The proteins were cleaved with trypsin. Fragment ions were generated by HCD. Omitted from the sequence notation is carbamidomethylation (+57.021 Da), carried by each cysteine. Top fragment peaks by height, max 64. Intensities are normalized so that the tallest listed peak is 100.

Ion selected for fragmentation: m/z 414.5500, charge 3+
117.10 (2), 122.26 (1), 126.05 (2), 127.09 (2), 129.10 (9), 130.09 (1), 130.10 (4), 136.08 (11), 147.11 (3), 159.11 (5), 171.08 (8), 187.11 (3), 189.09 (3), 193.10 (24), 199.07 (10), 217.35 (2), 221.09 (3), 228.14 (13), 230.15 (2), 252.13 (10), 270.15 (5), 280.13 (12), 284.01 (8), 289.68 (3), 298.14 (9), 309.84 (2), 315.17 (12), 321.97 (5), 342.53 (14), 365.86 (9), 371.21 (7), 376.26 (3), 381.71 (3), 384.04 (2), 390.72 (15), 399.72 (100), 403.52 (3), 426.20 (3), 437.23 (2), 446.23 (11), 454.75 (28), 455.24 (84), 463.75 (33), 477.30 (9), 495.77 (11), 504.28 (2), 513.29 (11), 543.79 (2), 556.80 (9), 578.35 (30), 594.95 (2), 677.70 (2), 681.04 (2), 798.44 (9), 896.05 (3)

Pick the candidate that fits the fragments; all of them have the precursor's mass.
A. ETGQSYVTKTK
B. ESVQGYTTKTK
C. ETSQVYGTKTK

B; ESVQGYTTKTK. Match counts for b and y ions: 4 for A, 11 for B and 4 for C.

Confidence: high, 99%
Marked peaks: 147.11: y1+; 376.26: y3+; 477.30: y4+; 578.35: y5+; 289.68: y5++; 371.21: y6++; 798.44: y7+; 399.72: y7++; 463.75: y8++; 513.29: y9++; 342.53: y9+++; 556.80: y10++; 129.10: y1-H2O+; 130.09: y1-NH3+; 230.15: y2-H2O+; 390.72: y7-H2O++; 454.75: y8-H2O++; 455.24: y8-NH3++; 504.28: y9-H2O++; 199.07: b2-H2O+; 298.14: b3-H2O+; 426.20: b4-H2O+; 189.09: a2+; 159.11: internal-SV-CO; 187.11: internal-SV; 193.10: internal-GY-CO; 221.09: internal-GY; 228.14: internal-VQ; 315.17: internal-SVQ; 136.08: Imm-Y